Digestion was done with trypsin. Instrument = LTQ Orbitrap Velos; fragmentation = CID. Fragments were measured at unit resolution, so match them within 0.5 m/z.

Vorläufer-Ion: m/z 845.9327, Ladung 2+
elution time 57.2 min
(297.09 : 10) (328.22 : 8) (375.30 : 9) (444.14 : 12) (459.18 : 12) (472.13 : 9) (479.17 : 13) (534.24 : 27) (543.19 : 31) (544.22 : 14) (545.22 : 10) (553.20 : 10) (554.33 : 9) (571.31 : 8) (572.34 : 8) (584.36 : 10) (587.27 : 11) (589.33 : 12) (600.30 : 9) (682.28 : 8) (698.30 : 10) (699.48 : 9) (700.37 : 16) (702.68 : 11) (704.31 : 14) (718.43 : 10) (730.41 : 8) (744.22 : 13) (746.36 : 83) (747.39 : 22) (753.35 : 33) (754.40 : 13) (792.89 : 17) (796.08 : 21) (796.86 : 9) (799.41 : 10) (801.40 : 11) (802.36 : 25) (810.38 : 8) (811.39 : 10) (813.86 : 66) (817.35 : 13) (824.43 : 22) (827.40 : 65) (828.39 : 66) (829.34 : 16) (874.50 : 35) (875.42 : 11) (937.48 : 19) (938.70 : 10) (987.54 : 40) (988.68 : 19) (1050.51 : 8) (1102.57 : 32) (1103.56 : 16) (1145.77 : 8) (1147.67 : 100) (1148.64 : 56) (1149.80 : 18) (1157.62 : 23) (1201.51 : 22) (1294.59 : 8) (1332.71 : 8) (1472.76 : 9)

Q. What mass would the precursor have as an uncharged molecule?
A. M = (m/z − 1.00728) × 2 = 1689.851 Da.

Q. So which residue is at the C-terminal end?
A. Lysine (K).

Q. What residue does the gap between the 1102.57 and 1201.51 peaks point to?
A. A difference of 98.94 is observed; it matches valine (V), residue mass 99.07.

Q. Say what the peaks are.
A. 746.36 is y6, 987.54 is y8, 874.50 is y7, 753.35 is y13++, 1102.57 is y9, 534.24 is y4, 1157.62 is b11, 1201.51 is y10, 747.39 is y6 M+1, 988.68 is y8 M+1, 1103.56 is y9 M+1, 704.31 is b7, 817.35 is b8, 589.33 is b6, 875.42 is y7 M+1, 799.41 is b8-H2O, 1332.71 is y11, 571.31 is b6-H2O

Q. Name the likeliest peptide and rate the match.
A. VSTAMVDLKPDMQQK
Est. probability: 0.99

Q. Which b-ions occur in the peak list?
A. b6, b7, b8 and b11.

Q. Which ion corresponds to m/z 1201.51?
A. That peak, m/z 1201.51, is y10: the last 10 residues (VDLKPDMQQK), charge 1+.

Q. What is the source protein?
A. Tetratricopeptide repeat protein (MXAN_5319, Q1D1K3), residues 572 to 586.